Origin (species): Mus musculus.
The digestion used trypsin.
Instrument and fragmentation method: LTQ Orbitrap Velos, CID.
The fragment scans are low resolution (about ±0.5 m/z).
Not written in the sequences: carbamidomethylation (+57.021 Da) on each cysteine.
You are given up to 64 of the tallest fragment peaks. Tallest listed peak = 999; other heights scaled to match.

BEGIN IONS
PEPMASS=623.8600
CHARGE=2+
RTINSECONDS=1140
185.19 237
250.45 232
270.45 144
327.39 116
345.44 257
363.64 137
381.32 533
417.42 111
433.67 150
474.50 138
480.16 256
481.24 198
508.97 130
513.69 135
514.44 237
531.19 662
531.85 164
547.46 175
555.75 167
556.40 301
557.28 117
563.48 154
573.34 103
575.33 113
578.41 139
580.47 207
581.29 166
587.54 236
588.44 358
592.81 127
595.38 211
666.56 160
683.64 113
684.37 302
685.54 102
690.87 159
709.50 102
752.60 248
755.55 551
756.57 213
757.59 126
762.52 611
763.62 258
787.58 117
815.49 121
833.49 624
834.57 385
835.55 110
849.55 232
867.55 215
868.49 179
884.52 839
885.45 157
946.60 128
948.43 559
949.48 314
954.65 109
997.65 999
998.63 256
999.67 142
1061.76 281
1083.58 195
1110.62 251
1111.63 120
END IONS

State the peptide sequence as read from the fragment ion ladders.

The 2+ precursor at m/z 623.8600 corresponds to a neutral mass of 1245.705 Da.

y ladder, read from the C-terminal end, beginning with water plus a proton (19.018):
y 185.19: +166.17 = a gap, not read here
y 556.40: +371.21 = a gap, not read here
y 684.37: +127.97 = K/Q
y 755.55: +71.18 = A
y 884.52: +128.97 = E
y 997.65: +113.13 = L/I
y 1110.62: +112.97 = L/I
Going from the last y ion to the whole peptide (MH+): 136.09 = a gap, not read here

Stepping through the b ions from the N-terminus, beginning from a proton (1.007):
b 250.45: +249.44 = a gap, not read here
b 563.48: +313.03 = a gap, not read here

Sequence with mass gaps: <136.09>LLEA(K/Q)<371.21><166.17>. L = Leu or Ile.

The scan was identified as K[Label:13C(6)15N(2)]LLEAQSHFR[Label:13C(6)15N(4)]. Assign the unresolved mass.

Gap 136.09 -> K[Label:13C(6)15N(2)] (136.109)
Gap 371.21 -> SHF (371.159)
Gap 166.17 -> R[Label:13C(6)15N(4)] (166.109)
Peptide mass: 1245.695 Da (calculated).

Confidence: secure
Peak assignments: 185.19 -> y1, 250.45 -> b2, 345.44 -> b3-18, 474.50 -> b4-18, 556.40 -> y4, 557.28 -> y4 isotope, 563.48 -> b5, 684.37 -> y5, 685.54 -> y5 isotope, 755.55 -> y6, 756.57 -> y6 isotope, 884.52 -> y7, 885.45 -> y7 isotope, 997.65 -> y8, 998.63 -> y8 isotope, 1110.62 -> y9, 1111.63 -> y9 isotope